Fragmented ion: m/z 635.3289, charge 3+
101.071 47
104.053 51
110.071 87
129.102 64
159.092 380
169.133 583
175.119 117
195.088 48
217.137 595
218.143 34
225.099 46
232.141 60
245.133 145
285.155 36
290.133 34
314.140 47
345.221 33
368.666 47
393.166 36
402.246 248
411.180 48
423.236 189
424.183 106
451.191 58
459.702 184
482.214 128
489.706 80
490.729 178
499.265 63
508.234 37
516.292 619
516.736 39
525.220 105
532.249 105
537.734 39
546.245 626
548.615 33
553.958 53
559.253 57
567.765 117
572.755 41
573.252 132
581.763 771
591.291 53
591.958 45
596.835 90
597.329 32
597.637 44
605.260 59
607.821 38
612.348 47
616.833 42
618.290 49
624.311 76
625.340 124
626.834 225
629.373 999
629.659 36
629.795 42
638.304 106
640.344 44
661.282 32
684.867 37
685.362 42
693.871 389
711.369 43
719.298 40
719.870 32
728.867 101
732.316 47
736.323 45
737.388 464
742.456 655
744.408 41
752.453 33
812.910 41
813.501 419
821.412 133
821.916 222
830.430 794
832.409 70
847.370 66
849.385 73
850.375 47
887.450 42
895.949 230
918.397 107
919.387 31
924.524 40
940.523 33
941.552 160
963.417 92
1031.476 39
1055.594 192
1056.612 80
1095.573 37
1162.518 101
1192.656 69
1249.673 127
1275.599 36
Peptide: LMWSHGHNQAIINGIGR (99%)
Mods: none
Formula: C83H130N28O22S
Calculated mass: 1902.9635 Da
Error: +0.7 ppm
Cleavages seen: 16 of 16
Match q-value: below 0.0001
Precursor neutral mass: 1902.965 Da
Labelled peaks: {"imm. Q": 101.071, "imm. M": 104.053, "imm. H": 110.071, "imm. W": 159.092, "y1": 175.119, "int(HG)": 195.088, "a2": 217.137, "int(SH)": 225.099, "y2": 232.141, "b2": 245.133, "int(ING)": 285.155, "y3": 345.221, "int(WSH-H2O)": 393.166, "y4": 402.246, "int(WSH)": 411.180, "b8^2": 482.214, "y5-NH3": 499.265, "y5": 516.292, "b9-NH3^2": 537.734, "b9^2": 546.245, "b10-H2O^2": 572.755, "b10-NH3^2": 573.252, "b10^2": 581.763, "y11^2": 596.835, "y16^3": 597.637, "y6-NH3": 612.348, "y12-NH3^2": 616.833, "y12^2": 625.340, "y6": 629.373, "prec-NH3^3": 629.659, "b11-NH3^2": 629.795, "b11^2": 638.304, "y13-NH3^2": 685.362, "y13^2": 693.871, "y14-NH3^2": 728.867, "y14^2": 737.388, "y7": 742.456, "y8": 813.501, "y15-H2O^2": 821.412, "y15-NH3^2": 821.916, "y15^2": 830.430, "b7": 849.385, "y16^2": 895.949, "y9-NH3": 924.524, "y9": 941.552, "b8": 963.417, "y10": 1055.594, "b10": 1162.518, "y11": 1192.656, "y12": 1249.673, "b11": 1275.599}

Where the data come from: The sample material stems from Akkermansia muciniphila ATCC BAA-835. Proteolysis: trypsin. Instrument: Orbitrap Exploris 480 (fragmentation by HCD).